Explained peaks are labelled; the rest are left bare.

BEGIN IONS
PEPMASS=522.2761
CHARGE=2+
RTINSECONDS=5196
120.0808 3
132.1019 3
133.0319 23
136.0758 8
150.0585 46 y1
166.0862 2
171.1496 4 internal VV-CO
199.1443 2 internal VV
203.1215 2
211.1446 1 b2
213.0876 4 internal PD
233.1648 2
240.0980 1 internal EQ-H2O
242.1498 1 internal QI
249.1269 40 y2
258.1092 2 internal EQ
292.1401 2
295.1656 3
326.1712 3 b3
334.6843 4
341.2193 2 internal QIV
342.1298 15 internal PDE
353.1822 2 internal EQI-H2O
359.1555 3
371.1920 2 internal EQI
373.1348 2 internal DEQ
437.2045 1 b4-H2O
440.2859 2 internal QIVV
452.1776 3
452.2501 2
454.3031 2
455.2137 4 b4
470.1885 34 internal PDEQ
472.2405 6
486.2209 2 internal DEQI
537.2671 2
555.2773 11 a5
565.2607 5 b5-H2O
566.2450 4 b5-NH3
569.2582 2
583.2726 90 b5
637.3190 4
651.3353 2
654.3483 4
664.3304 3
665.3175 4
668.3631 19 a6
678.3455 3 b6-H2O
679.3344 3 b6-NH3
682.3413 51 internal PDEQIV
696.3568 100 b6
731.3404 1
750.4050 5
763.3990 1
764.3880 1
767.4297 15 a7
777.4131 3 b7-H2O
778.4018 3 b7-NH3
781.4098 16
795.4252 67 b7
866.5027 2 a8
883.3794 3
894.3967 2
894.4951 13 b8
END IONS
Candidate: IPDEQIVVM
Est. probability: 99%
Modifications: none; Formula: C46H78N10O15S; Calculated monoisotopic mass: 1042.5369 Da; Error: +0.7 ppm; Share of listed intensity explained: 83%

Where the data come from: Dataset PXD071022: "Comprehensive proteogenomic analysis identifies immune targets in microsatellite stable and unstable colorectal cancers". The material is from Homo sapiens. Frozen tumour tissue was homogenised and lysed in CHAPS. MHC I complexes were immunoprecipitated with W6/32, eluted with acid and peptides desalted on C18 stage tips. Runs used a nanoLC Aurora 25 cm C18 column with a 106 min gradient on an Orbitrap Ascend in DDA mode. Conditions of this sample: material: primary tumor tissue (rectum); clinical group: rectum adenocarcinoma; extract: HLA class I peptides (W6/32 immunoprecipitation). Take into account that no protease digestion was applied to these peptides. Recorded on Orbitrap Ascend.